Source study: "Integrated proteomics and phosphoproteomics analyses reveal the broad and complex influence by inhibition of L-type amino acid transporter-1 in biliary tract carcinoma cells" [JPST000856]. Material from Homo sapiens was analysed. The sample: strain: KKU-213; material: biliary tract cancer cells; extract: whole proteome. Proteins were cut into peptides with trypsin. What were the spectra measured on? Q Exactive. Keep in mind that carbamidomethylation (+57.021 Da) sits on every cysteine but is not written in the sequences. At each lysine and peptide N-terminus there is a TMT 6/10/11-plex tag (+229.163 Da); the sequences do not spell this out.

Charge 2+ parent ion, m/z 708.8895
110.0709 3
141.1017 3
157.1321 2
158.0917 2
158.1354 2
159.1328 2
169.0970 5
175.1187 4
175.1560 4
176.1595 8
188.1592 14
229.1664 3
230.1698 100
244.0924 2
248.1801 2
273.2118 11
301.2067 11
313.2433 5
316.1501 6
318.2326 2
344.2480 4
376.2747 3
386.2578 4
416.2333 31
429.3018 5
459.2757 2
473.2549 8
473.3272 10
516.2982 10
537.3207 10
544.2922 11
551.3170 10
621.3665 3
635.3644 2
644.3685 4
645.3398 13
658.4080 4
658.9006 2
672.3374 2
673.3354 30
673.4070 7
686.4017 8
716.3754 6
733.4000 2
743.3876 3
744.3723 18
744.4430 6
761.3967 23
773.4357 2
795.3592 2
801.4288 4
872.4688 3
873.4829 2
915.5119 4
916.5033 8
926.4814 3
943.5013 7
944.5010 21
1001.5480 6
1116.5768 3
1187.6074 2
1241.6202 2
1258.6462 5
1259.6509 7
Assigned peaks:
intact tag 230.17
int. DGA 244.09
a1 273.21
b1 301.21
y3 316.15
b2 416.23
b3 473.25
a4 516.30
b4 544.29
b7(2+) 551.32
b9(2+) 635.36
a5 645.34
b5 673.34
y4 673.41
a6 716.38
b6 744.37
y5 744.44
y6 873.48
y8 1001.55
y9 1116.58
Rank 1: ADGAEAKPAE
Confidence: firm
Modified residues: only the fixed ones
Elemental formula: C55[13C]8H103N13[15N]2O21
Precursor mass error: -1.2 ppm
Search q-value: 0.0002
Source protein: Myosin-9 (MYH9, P35579)
Residues: 1951-1960
Organism: Homo sapiens
Measured neutral mass: 1415.764 Da
Stretches of unproven order: P8-A9